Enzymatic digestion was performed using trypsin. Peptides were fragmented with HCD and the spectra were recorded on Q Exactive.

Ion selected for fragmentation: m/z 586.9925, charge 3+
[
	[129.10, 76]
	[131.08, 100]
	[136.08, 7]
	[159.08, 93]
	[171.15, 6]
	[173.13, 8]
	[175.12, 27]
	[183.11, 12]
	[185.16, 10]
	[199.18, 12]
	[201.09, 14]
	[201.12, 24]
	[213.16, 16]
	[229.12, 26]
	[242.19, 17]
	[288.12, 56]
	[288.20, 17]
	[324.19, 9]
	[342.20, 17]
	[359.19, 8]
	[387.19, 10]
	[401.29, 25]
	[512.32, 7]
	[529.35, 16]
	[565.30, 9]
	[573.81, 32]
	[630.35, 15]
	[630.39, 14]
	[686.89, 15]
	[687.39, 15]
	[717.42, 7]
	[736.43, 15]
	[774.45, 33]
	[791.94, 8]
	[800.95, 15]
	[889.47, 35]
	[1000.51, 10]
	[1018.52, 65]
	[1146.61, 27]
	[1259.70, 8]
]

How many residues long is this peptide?
16 amino acid residues.

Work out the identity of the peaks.
131.08 -> a2, 159.08 -> b2, 175.12 -> y1, 185.16 -> internal VL-CO, 201.09 -> internal AE, 201.12 -> internal EV-CO, 213.16 -> internal VL, 229.12 -> internal EV, 242.19 -> internal LK, 288.12 -> b3, 288.20 -> y2, 324.19 -> internal EVL-H2O, 342.20 -> internal EVL, 359.19 -> a4, 387.19 -> b4, 401.29 -> y3, 512.32 -> y4-NH3, 529.35 -> y4, 573.81 -> y10 2+, 630.35 -> y11 2+, 630.39 -> y5, 686.89 -> y12 2+, 687.39 -> y12 2+ isotope, 717.42 -> y6, 736.43 -> y13 2+, 774.45 -> y7, 791.94 -> y14-H2O 2+, 800.95 -> y14 2+, 889.47 -> y8, 1000.51 -> y9-H2O, 1018.52 -> y9, 1146.61 -> y10, 1259.70 -> y11

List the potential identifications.
SAEVLLKEDGSTQLIR - very high, 99%

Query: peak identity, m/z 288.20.
It is y2 at m/z 288.20: the last 2 residues (IR), charge 1+.

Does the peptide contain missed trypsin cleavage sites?
1, located after K7.